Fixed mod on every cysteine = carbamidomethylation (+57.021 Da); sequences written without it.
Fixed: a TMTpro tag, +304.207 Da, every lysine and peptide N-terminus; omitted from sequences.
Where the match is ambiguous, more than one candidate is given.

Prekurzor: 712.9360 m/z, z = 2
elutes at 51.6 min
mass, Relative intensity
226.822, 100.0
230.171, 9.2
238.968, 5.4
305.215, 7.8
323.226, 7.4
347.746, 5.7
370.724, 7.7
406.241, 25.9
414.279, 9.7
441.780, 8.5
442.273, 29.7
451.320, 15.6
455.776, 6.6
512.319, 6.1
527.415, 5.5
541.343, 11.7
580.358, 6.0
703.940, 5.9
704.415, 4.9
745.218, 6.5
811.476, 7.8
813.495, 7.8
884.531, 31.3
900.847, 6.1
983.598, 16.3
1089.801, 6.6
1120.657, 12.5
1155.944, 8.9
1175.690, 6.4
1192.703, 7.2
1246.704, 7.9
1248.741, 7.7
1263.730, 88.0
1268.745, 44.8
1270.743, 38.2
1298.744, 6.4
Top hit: HVAQAVINIR
Certainty: confident
Modified residues: only the fixed ones; Precursor error: -0.7 ppm; Intensity explained: 27%; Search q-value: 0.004; Source protein: UDP-N-acetylenolpyruvoylglucosamine reductase (murB, P61433); Protein positions: 213-222; Precursor neutral mass: 1423.857 Da; Order not fixed by the main ion series: Q4-A5, N8-R10
Fragment assignments: intact tag 305.215, b5++ 406.241, a1 414.279, b1 442.273, b6++ 455.776, b7++ 512.319, b2 541.343, b5 811.476, y7 813.495, y8 884.531, y9 983.598

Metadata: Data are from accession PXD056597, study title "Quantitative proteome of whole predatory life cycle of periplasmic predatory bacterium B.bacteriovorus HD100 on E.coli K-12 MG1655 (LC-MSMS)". Sample organism: Bdellovibrio bacteriovorus HD100. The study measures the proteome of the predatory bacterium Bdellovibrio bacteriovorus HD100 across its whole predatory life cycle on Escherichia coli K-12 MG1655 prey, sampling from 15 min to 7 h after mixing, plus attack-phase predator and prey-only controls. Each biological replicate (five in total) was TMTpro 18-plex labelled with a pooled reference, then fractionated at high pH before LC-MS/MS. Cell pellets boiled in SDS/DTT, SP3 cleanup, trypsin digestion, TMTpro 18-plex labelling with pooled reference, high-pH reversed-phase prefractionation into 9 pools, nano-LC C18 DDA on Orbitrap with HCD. Experimental condition: strain: HD100 and K-12 MG1655; material: cell pellet; genotype: wild type; medium: Ca/HEPES buffer. The digest was prepared with trypsin. For these measurements the instrument was Orbitrap Fusion Lumos.